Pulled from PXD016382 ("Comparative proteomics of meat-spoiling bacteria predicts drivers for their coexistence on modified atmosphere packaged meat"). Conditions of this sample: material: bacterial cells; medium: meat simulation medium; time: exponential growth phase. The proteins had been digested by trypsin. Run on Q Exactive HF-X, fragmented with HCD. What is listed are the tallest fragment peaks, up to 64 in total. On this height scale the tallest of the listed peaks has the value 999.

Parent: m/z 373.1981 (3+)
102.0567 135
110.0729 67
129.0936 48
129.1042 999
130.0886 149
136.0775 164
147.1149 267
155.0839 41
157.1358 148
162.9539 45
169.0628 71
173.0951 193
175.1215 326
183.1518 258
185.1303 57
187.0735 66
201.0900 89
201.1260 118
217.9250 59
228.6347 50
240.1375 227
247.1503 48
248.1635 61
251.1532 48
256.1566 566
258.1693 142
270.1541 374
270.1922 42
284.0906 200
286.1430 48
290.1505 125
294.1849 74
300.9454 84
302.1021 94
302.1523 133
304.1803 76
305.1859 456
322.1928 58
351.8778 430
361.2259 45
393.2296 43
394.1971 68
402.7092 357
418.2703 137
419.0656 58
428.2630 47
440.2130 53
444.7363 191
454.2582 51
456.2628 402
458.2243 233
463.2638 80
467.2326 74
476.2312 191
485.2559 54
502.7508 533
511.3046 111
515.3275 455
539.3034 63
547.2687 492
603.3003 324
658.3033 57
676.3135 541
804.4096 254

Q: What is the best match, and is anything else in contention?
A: IAEKEAWDR
ID confidence: 0.99
Next best: none in contention

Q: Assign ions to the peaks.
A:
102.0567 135 imm(E)
110.0729 67 ?
129.0936 48 ?
129.1042 999 ?
130.0886 149 ?
136.0775 164 ?
147.1149 267 ?
155.0839 41 ?
157.1358 148 a2
162.9539 45 ?
169.0628 71 ?
173.0951 193 ?
175.1215 326 y1
183.1518 258 ?
185.1303 57 b2
187.0735 66 ?
201.0900 89 ?
201.1260 118 ?
217.9250 59 ?
228.6347 50 ?
240.1375 227 ?
247.1503 48 ?
248.1635 61 ?
251.1532 48 ?
256.1566 566 ?
258.1693 142 ?
270.1541 374 ?
270.1922 42 ?
284.0906 200 ?
286.1430 48 ?
290.1505 125 y2
294.1849 74 ?
300.9454 84 ?
302.1021 94 ?
302.1523 133 ?
304.1803 76 ?
305.1859 456 ?
322.1928 58 ?
351.8778 430 ?
361.2259 45 ?
393.2296 43 ?
394.1971 68 y6-NH3++
402.7092 357 y6++
418.2703 137 ?
419.0656 58 ?
428.2630 47 ?
440.2130 53 ?
444.7363 191 ?
454.2582 51 ?
456.2628 402 ?
458.2243 233 y7-H2O++
463.2638 80 ?
467.2326 74 y7++
476.2312 191 y3
485.2559 54 ?
502.7508 533 y8++
511.3046 111 ?
515.3275 455 ?
539.3034 63 ?
547.2687 492 y4
603.3003 324 ?
658.3033 57 y5-H2O
676.3135 541 y5
804.4096 254 y6

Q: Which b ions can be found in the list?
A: b2.